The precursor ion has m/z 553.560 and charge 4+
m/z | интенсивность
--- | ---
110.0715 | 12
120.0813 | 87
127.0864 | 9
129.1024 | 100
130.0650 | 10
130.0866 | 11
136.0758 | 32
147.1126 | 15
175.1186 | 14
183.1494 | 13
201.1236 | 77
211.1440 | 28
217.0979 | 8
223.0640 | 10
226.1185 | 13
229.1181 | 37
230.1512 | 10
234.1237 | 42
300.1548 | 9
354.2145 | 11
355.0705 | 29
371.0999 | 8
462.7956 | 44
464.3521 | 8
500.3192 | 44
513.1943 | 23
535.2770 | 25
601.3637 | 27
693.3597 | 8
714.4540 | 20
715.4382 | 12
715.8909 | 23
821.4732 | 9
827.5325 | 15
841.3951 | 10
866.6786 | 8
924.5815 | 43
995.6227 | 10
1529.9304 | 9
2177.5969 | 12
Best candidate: NFTKPQDGDVIAPLITPQKK picked at isotope +1, probability 90%
PTMs: none; Elemental formula: C100H164N26O30; Taxon: Homo sapiens; Order taken from the database: N1-I11, P17-K19
Matched peaks:
| m/z | ion |
|---|---|
| 120.08 | immonium F |
| 129.10 | y1-H2O |
| 130.09 | y1-NH3 |
| 147.11 | y1 |
| 183.15 | int PL-CO |
| 201.12 | y5 3+ |
| 211.14 | int PL |
| 226.12 | int PQ |
| 230.15 | int TK |
| 234.12 | a2 |
| 354.21 | int KPQ |
| 462.80 | y8 2+ |
| 500.32 | y4 |
| 513.19 | int PQDGD |
| 601.36 | y5 |
| 714.45 | y6 |
| 827.53 | y7 |
| 924.58 | y8 |
| 995.62 | y9 |

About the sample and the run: The sample under study is from Homo sapiens. The sample: material: peripheral blood mononuclear cells; treatment: inflammatory stimulation plus dexamethasone; extract: cytoplasmic proteins. Proteins were subjected to digestion with trypsin. The experiment used HCD for fragmentation.